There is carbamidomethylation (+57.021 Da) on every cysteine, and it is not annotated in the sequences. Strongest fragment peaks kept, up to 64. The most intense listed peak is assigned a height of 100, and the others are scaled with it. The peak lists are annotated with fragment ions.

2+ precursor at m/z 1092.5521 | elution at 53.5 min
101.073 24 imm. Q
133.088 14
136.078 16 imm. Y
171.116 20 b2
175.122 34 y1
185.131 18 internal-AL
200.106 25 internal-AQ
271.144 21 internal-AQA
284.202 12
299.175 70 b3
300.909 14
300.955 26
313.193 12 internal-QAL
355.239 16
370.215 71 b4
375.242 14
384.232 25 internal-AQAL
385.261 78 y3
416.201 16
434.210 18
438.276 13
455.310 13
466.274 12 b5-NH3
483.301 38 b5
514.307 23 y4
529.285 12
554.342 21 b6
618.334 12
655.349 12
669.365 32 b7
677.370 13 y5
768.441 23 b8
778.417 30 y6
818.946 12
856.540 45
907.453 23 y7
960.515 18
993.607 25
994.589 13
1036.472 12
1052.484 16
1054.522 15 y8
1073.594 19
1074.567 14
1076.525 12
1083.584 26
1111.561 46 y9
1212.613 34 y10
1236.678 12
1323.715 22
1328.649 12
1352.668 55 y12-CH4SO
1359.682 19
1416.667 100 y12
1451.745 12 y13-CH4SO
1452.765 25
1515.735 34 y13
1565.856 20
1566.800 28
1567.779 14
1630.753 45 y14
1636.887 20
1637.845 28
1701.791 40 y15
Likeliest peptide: VAQALADVGM[Oxidation]TGFETYEPIR
Confidence in the match: 99%
Molecular formula: C96H150N24O32S
Calculated mass: 2183.0569 Da
Share of listed intensity explained: 63%
Bonds covered: 16 of 19
Measured neutral mass: 2183.090 Da

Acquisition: Experimental condition: material: bacterial cells; medium: meat simulation medium; time: exponential growth phase. Cleavage enzyme: trypsin. Instrument: Q Exactive HF-X; fragmentation: HCD.